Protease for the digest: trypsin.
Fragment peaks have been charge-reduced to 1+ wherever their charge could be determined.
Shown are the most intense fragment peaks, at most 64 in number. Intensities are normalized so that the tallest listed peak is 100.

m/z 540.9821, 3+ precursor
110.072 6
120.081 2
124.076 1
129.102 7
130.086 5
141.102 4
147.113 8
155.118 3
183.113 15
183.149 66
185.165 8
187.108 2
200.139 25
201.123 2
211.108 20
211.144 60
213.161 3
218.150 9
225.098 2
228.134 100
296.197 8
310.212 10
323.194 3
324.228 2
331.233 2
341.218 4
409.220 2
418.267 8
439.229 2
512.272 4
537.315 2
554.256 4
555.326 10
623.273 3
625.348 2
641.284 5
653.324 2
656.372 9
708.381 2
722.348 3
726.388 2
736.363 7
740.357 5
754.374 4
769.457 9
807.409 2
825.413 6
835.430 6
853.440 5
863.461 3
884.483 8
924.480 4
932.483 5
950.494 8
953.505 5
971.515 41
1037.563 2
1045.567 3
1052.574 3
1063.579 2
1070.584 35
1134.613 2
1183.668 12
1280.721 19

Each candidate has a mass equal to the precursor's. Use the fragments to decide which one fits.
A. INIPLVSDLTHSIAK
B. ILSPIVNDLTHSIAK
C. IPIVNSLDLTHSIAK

Result: A, INIPLVSDLTHSIAK. How many b and y ions does each candidate match? 14 for A, 8 for B and 10 for C.

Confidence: 99%
Annotated peaks: {"y1": 147.113, "y2": 218.150, "y3": 331.233, "y4": 418.267, "y5": 555.326, "y6": 656.372, "y7": 769.457, "y8": 884.483, "y9": 971.515, "y10": 1070.584, "y11": 1183.668, "y12": 1280.721, "b2": 228.134, "b3": 341.218, "y1-H2O": 129.102, "y1-NH3": 130.086, "y2-NH3": 201.123, "y5-H2O": 537.315, "y9-H2O": 953.505, "y10-H2O": 1052.574, "b2-NH3": 211.108, "a2": 200.139, "int IP-CO": 183.149, "int LV-CO": 185.165, "int VS": 187.108, "int IP": 211.144, "int LV": 213.161, "int HS": 225.098, "int PLV": 310.212, "int IPL": 324.228, "int HSIA": 409.220, "int LTHS": 439.229, "int PLVSD": 512.272, "imm H": 110.072}